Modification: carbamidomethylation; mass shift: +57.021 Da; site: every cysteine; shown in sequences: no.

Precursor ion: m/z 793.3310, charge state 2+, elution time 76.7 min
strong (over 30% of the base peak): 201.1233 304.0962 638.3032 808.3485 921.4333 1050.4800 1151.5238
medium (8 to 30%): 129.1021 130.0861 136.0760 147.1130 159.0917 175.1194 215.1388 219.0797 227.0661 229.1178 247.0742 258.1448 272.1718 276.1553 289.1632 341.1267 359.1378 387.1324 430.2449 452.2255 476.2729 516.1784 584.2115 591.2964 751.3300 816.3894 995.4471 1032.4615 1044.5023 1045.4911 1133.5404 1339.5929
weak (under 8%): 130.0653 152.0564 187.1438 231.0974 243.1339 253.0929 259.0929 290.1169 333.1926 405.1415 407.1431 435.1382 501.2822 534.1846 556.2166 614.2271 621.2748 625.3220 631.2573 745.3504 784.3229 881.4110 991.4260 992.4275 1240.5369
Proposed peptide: MDGMTELGCDSIEK (99%)
Mods: only the fixed ones; Chemical formula: C62H104N16O26S3; Backbone bonds with an ion: 11 of 13; Protein: DCN1-like protein 1 (DCUN1D1, Q96GG9); Protein positions: 123-136; Organism: Homo sapiens; Neutral mass: 1584.647 Da; Residues the ladder does not order: M1-D2, S11-I12
Fragment assignments: y(1) +K at 147.1130, y(2) +E at 276.1553, y(4) +SI at 476.2729, y(5) +D at 591.2964, y(6) +C at 751.3300, y(7) +G at 808.3485, y(8) +L at 921.4333, y(9) +E at 1050.4800, y(10) +T at 1151.5238, y(12) +GM at 1339.5929, b(2) +MD at 247.0742, b(3) +G at 304.0962, b(4) +M at 435.1382, y(1)-H2O at 129.1021, y(1)-NH3 at 130.0861, y(2)-H2O at 258.1448, y(9)-H2O at 1032.4615, a(2) at 219.0797, a(4) at 407.1431, precursor-H2O 2+ at 784.3229, int(SI) at 201.1233, int(EL-CO) at 215.1388, int(TE) at 231.0974, int(EL) at 243.1339, int(GMT) at 290.1169, int(DGMT) at 405.1415

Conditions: Sampled organism(s): Homo sapiens. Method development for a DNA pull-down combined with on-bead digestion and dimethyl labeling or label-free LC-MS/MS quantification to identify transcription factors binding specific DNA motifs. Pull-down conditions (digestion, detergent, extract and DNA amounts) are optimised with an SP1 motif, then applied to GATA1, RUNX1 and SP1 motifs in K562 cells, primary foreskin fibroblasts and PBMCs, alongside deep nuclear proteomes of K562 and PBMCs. MS/MS fragmentation: HCD.